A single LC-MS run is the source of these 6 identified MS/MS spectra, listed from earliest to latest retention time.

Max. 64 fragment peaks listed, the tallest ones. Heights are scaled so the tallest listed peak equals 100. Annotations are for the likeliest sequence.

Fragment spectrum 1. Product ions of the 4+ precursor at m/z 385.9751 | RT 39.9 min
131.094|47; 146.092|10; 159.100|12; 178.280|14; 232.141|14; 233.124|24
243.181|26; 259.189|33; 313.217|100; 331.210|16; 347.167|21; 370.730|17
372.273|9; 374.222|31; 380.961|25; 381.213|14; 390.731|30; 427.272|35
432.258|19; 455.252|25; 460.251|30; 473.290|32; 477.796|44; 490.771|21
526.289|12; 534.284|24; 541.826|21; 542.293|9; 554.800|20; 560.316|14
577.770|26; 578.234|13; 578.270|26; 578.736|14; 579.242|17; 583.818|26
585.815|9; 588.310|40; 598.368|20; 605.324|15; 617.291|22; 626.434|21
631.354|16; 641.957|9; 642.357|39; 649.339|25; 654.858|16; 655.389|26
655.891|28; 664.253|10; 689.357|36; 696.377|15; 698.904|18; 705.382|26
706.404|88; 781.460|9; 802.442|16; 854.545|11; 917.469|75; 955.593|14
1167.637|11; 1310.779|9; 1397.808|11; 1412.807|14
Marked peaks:
131.094 z1
146.092 c1
233.124 c2
259.189 z2
313.217 z5^2
347.167 c3
370.730 z6^2
372.273 z3
427.272 z7^2
460.251 c4
477.796 z8^2
541.826 z9^2
585.815 c10^2
588.310 c5
598.368 z10^2
626.434 z5+H
642.357 c11^2
655.389 z11^2
655.891 z11^2 isotope
689.357 c6
698.904 z12^2
706.404 c12^2
802.442 c7
854.545 z7+H
917.469 c8
955.593 z8+H
1310.779 z11+H
1397.808 z12+H
Ranked matches:
1) QSNIQTLDRPIKK [99%]

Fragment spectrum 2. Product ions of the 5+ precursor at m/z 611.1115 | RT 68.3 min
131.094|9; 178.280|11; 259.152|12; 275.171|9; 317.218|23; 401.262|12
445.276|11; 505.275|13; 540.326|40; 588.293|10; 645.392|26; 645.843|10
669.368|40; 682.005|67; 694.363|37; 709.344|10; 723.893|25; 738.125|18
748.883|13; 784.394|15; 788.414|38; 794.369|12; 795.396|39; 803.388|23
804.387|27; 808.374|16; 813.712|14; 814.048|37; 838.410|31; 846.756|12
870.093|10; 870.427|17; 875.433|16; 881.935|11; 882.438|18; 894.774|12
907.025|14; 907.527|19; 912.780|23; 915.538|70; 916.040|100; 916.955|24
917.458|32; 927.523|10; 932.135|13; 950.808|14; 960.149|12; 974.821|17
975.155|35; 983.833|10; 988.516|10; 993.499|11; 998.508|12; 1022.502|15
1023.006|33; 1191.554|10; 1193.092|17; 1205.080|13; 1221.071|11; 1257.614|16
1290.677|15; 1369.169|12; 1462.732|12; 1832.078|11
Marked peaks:
131.094 z1
259.152 z2
275.171 y2
317.218 c3
445.276 c4
505.275 z9^2
540.326 z5
588.293 z15^3
645.392 c6
645.843 c12^2
669.368 z6
682.005 c18^3
709.344 z18^3
723.893 c13^2
784.394 z7
788.414 c14^2
795.396 c21^3
803.388 z21^3
838.410 c22^3
870.093 z23^3
870.427 z23^3 isotope
881.935 z15^2
882.438 z15^2 isotope
912.780 z24^3
916.955 c16^2
917.458 c16^2 isotope
927.523 c9
932.135 c25^3
974.821 c26^3
975.155 c26^3 isotope
1022.502 c18^2
1023.006 c18^2 isotope
1290.677 c12
Ranked matches:
1) SVLQSINPAEPHREC(cam)PNPKPDEAPLQK [99%]

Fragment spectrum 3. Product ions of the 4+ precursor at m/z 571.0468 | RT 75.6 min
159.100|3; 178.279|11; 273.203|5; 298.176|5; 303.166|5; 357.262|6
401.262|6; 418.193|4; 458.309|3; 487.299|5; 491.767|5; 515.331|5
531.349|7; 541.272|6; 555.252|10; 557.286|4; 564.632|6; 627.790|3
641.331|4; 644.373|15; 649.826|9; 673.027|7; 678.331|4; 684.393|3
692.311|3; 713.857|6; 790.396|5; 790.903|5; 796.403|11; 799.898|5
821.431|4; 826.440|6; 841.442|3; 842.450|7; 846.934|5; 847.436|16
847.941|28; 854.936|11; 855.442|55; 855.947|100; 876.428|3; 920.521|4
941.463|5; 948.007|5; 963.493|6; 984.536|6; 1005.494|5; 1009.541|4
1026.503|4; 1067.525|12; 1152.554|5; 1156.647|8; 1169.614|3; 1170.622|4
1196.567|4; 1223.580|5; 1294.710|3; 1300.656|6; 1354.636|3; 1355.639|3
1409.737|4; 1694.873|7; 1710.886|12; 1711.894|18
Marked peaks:
273.203 c2
401.262 c3
491.767 z8^2
557.286 z9^2
641.331 z5
649.826 z11^2
684.393 c5
713.857 z12^2
799.898 z14^2
821.431 c14^2
941.463 z16^2
948.007 c16^2
984.536 c8
1005.494 z17^2
1169.614 c10
1170.622 c10 isotope
1300.656 c11
Ranked matches:
1) RVQWPATQQGMLVERPC(cam)PK [90%]

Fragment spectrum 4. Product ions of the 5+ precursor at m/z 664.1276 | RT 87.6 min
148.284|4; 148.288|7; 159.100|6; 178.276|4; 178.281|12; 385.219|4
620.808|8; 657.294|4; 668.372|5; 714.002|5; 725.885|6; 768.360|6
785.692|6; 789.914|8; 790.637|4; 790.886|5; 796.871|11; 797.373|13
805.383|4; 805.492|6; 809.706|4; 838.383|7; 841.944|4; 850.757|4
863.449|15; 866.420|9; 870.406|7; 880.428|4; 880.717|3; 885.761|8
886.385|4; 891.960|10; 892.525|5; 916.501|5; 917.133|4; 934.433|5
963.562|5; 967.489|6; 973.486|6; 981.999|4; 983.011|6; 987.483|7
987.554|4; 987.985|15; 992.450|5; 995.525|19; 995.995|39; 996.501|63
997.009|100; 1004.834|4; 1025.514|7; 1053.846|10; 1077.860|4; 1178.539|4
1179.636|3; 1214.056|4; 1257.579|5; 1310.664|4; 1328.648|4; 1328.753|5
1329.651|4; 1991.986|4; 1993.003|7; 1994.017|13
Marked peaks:
159.100 z1
385.219 c5
668.372 c14^2
725.885 c15^2
768.360 z13^2
785.692 z20^3
789.914 c16^2
796.871 z14^2
797.373 z14^2 isotope
805.492 c9
838.383 z22^3
863.449 c17^2
870.406 z15^2
891.960 c18^2
892.525 c10
934.433 z16^2
963.562 c11
1004.834 c29^3
1053.846 c30^3
1179.636 c13
Ranked matches:
1) AAAGPLPPISADTRDQFGSSHSLPEVQQHM(ox)R [90%]

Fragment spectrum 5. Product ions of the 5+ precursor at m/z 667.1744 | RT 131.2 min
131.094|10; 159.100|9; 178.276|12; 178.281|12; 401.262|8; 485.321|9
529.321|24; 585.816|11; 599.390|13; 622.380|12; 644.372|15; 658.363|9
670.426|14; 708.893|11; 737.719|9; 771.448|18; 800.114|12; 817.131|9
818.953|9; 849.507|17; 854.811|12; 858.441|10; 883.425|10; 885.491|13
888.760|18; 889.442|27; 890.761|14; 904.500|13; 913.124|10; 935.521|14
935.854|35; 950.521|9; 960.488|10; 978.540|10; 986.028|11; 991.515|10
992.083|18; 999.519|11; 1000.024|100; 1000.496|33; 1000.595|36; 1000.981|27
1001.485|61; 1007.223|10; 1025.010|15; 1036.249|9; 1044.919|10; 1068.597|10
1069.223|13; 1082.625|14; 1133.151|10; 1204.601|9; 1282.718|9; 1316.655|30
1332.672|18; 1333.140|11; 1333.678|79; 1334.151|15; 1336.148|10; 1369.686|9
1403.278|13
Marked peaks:
131.094 z1
401.262 c3
485.321 z5
529.321 c4
585.816 c10^2
622.380 z6
658.363 c5
771.448 c6
849.507 z8
854.811 z25^3
885.491 c7
904.500 c25^3
935.521 z27^3
935.854 z27^3 isotope
Ranked matches:
1) NIRQEINSPTSTVVVIPSIPHPSLNHGLLAK [90%]

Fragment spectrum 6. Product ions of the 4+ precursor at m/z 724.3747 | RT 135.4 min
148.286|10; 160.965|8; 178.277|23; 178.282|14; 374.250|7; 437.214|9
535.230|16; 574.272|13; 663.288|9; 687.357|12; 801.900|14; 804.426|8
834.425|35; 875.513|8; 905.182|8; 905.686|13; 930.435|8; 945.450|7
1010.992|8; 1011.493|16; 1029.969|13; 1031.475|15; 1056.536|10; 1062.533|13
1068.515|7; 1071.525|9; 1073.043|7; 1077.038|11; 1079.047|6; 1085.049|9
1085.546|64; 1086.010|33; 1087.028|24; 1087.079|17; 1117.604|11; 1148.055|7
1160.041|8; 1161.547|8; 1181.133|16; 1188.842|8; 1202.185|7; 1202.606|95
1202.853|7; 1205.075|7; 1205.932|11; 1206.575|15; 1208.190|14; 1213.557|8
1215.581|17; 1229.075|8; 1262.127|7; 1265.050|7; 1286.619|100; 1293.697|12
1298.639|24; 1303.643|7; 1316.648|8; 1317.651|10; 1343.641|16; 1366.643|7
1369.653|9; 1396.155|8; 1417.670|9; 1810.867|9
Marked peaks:
374.250 c3
535.230 z4
663.288 z5
801.900 z13^2
875.513 c7
1010.992 z17^2
1011.493 z17^2 isotope
1181.133 c20^2
1293.697 c11
1317.651 z11
Ranked matches:
1) RVTM(ox)ILQSPSFREELEGLIQEQM(ox)K [90%]

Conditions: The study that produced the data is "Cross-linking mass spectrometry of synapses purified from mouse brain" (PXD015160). organism=Mus musculus. Synaptosomes cross-linked with 1 mM DSSO, urea denaturation, DTT/iodoacetamide, Lys-C and trypsin digestion, C18 desalting, SCX fractionation; C18 reversed-phase LC, Orbitrap Fusion CID-MS2-MS3-ETD-MS2. Sample conditions: material: hippocampal synaptosomes; treatment: DSSO cross-linking. Proteins were proteolysed with trypsin. Data were collected with ETD fragmentation on LTQ Orbitrap.